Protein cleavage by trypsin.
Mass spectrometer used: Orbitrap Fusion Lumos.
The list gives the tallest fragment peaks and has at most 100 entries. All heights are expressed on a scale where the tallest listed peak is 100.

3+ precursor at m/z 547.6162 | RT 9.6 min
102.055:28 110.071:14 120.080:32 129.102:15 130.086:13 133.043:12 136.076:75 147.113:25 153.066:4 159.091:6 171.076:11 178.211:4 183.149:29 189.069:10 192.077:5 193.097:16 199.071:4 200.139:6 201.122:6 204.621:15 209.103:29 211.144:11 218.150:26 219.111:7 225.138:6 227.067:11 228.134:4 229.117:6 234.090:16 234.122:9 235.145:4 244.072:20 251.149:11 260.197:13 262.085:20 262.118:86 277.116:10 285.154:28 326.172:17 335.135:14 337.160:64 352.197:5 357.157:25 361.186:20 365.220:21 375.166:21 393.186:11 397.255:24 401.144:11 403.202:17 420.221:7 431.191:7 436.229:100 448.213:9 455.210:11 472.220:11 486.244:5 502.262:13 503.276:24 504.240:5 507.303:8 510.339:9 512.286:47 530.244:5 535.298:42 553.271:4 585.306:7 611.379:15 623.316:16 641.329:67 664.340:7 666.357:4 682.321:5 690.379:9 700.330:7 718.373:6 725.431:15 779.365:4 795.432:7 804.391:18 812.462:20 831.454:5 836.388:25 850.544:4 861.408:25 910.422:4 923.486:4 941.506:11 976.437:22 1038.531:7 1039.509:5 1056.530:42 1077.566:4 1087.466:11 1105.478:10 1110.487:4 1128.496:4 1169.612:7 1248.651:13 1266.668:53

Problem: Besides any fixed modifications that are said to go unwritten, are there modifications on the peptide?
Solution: Yes. Reportable: carbamidomethylation on C1.

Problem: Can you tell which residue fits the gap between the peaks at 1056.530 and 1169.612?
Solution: Between the peaks lies a gap of 113.082, matching leucine or isoleucine (L/I), for which the residue mass is 113.084.

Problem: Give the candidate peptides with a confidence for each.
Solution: C[Carbamidomethyl]TLPIDESNTIHLK - almost certain, 99%

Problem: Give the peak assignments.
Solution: Imm-E 102.055; Imm-H 110.071; y1-H2O+ 129.102; y1-NH3+ 130.086; a1+ 133.043; y1+ 147.113; a2+ 234.090; b2-H2O+ 244.072; y2+ 260.197; b2+ 262.085; int. PID 326.172; int. TIH 352.197; b3-H2O+ 357.157; b3+ 375.166; y3+ 397.255; int. PIDE 455.210; b4+ 472.220; y4+ 510.339; b5+ 585.306; b6-H2O+ 682.321; y12++ 690.379; b6+ 700.330; y6+ 725.431; y7-NH3+ 795.432; y7+ 812.462; y8-H2O+ 923.486; y8+ 941.506; y9-H2O+ 1038.531; y9-NH3+ 1039.509; y9+ 1056.530; y10+ 1169.612; y11-H2O+ 1248.651; y11+ 1266.668

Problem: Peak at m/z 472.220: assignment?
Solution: Ion: b4+. m/z: 472.220. Corresponds to the first 4 residues (CTLP), charge 1+.

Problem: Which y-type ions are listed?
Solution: y1, y2, y3, y4, y6, y7, y8, y9, y10, y11 and y12.

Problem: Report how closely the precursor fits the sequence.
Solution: Theoretical m/z = 547.6153, thus error = +1.7 ppm.

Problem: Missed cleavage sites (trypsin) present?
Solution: No missed sites.